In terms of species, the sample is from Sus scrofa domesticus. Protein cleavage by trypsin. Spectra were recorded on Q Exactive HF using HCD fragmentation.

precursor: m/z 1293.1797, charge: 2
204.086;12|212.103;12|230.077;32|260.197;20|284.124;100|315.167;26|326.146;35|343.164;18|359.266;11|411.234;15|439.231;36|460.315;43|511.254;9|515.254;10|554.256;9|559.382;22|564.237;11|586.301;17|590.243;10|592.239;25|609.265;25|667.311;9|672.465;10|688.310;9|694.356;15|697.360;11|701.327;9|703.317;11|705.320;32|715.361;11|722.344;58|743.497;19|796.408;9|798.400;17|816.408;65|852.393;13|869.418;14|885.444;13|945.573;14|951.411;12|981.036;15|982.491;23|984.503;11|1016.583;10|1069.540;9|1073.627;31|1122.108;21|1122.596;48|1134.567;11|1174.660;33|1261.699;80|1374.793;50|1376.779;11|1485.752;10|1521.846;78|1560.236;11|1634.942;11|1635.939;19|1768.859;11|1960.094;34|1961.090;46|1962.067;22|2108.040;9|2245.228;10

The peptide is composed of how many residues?
26 residues.

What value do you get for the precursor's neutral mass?
2584.345 Da, found by subtracting 1.00728 from the m/z and multiplying the difference by 2.

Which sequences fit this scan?
DGGIPADPNNIFLSTGASDAIVTVLK
How sure: near certain
Other candidates: n/a

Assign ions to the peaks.
ion	m/z
internal-PAD	284.124
y13	1261.699
y15	1521.846
y14	1374.793
y19 iso1	1961.090
y4	460.315
internal-PNNI	439.231
internal-PNN	326.146
y19	1960.094
y12	1174.660
b8-H2O	705.320
b3	230.077
y11	1073.627
a4	315.167
internal-PADPNN	609.265
y5	559.382
y22++	1122.108
y2	260.197
y16 iso1	1635.939
y7	743.497
b4	343.164
internal-PNNIF	586.301
y9	945.573
internal-PN	212.103
b10	951.411
y3	359.266
y16	1634.942
y10	1016.583
y6	672.465
b22-H2O	2108.040
b6	511.254

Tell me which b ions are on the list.
b3, b4, b6 and b10.

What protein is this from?
Alanine aminotransferase 1 (PPP1R16A, A0A287BMB4), residues 705 to 730.

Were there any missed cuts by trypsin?
There are none.